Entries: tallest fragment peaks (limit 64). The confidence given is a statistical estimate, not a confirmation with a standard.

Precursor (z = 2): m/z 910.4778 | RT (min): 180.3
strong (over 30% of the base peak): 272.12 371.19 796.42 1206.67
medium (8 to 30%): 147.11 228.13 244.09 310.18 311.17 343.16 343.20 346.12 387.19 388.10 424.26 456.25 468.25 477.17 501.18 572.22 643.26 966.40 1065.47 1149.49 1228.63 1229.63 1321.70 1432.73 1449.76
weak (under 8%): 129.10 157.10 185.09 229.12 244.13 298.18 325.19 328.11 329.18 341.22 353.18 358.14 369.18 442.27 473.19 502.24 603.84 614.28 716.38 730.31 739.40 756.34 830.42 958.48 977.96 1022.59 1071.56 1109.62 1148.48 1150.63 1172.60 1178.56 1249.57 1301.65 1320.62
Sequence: [+43.0058]-DLVQDPSLLGGTISAYK - 0.99
Mods: carbamylation on the N-terminus; Mass error: +2.6 ppm; Explained intensity: 64%; Taxon: Homo sapiens
Annotated peaks: 147.11 (y1+) | 310.18 (y2+) | 468.25 (y4+) | 739.40 (y7+) | 796.42 (y8+) | 1022.59 (y10+) | 1109.62 (y11+) | 1206.67 (y12+) | 603.84 (y12++) | 1321.70 (y13+) | 1449.76 (y14+) | 272.12 (b2+) | 371.19 (b3+) | 614.28 (b5+) | 129.10 (y1-H2O+) | 1432.73 (y14-NH3+) | 716.38 (y14-H2O++) | 353.18 (b3-H2O+) | 244.13 (a2+) | 343.20 (a3+) | 157.10 (internal PS-CO) | 185.09 (internal PS) | 228.13 (internal VQ) | 244.09 (internal QD) | 298.18 (internal PSL) | 329.18 (internal LGGT) | 341.22 (internal LVQ) | 343.16 (internal VQD) | 456.25 (internal LVQD)

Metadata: Material from Homo sapiens was analysed. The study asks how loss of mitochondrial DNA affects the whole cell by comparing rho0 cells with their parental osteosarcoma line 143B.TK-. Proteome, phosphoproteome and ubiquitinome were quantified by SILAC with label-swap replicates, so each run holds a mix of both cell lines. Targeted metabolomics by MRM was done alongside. Sample conditions: material: cells; strain: 143B.TK- and its rho0 derivative (mixed); method: SILAC labelling, Q Exactive; silac mix: rho0 cells versus parental 143B.TK- cells. Protease for the digest: trypsin. Fragmentation was done with HCD.